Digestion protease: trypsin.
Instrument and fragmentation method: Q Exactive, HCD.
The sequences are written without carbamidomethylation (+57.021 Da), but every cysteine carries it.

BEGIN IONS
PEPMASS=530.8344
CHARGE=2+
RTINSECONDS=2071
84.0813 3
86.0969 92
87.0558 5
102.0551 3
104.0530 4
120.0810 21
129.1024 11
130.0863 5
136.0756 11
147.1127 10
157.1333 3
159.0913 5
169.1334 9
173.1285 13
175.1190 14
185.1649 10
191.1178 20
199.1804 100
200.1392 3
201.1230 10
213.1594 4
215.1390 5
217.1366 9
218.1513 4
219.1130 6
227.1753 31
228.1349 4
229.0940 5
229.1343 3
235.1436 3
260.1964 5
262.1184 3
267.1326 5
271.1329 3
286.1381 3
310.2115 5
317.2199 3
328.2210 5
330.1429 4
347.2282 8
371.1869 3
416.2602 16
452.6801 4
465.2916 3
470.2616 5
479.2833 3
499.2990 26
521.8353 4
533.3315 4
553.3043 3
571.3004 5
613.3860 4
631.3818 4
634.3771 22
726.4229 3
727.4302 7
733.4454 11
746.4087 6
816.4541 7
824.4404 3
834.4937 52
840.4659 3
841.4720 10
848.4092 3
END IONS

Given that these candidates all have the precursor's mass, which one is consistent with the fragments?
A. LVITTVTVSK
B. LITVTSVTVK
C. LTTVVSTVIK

Final answer: B, LITVTSVTVK. Match counts for b and y ions: 4 for A, 8 for B and 3 for C.

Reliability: 0.99
Peak labels: y1 = 147.1127; y3 = 347.2282; y5 = 533.3315; y6 = 634.3771; y7 = 733.4454; y8 = 834.4937; b2 = 227.1753; b3 = 328.2210; y1-H2O = 129.1024; y1-NH3 = 130.0863; y9-H2O(2+) = 465.2916; b3-H2O = 310.2115; a2 = 199.1804; int. TV-CO = 173.1285; int. TV = 201.1230; int. IT = 215.1390; imm K-NH3 = 84.0813; imm L/I = 86.0969